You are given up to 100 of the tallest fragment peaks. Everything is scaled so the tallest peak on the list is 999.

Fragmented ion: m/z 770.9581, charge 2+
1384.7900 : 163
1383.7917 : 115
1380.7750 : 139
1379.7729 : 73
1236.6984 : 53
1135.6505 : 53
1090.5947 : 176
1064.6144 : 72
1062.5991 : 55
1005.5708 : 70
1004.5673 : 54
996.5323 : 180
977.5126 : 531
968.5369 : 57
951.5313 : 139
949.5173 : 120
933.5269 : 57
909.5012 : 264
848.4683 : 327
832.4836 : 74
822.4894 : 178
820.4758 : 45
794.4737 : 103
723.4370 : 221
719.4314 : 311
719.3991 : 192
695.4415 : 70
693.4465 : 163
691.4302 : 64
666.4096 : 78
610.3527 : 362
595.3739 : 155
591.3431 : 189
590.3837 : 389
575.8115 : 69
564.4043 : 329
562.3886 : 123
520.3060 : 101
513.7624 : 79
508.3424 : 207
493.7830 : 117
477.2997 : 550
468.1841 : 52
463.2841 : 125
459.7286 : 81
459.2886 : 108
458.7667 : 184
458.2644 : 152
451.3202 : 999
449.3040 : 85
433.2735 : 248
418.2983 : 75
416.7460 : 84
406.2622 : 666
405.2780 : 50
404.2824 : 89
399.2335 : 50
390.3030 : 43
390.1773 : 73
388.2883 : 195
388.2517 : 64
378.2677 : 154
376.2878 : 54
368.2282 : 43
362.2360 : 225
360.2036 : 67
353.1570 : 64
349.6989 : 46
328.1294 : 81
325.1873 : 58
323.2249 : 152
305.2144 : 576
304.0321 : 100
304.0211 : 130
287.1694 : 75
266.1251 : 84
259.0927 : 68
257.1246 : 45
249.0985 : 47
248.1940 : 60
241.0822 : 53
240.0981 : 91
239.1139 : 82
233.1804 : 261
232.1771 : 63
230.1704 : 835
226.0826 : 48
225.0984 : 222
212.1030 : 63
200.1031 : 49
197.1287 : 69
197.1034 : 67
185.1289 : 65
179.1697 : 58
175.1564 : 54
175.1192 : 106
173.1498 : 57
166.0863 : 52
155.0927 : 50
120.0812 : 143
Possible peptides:
- [TMTpro]-TALEEEIK[TMTpro] - 99%
Precursor error: +0.7 ppm
Matched intensity: 42%
Species: Rattus norvegicus
Labelled peaks: {"305.2144": "tag ion", "378.2677": "a1", "406.2622": "b1", "449.3040": "a2", "451.3202": "y1", "459.2886": "b2-H2O", "477.2997": "b2", "562.3886": "a3", "564.4043": "y2", "590.3837": "b3", "691.4302": "a4", "693.4465": "y3", "719.4314": "b4", "820.4758": "a5", "822.4894": "y4", "848.4683": "b5", "933.5269": "y5-H2O", "949.5173": "a6", "951.5313": "y5", "977.5126": "b6", "1062.5991": "a7", "1064.6144": "y6", "1090.5947": "b7", "1135.6505": "y7"}

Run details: Derived from Rattus norvegicus. Conditions of this sample: strain: Wistar (RjHan:WI), male; material: liver; fraction: 1. The enzyme used for digestion was trypsin. Acquired on Q Exactive HF with HCD.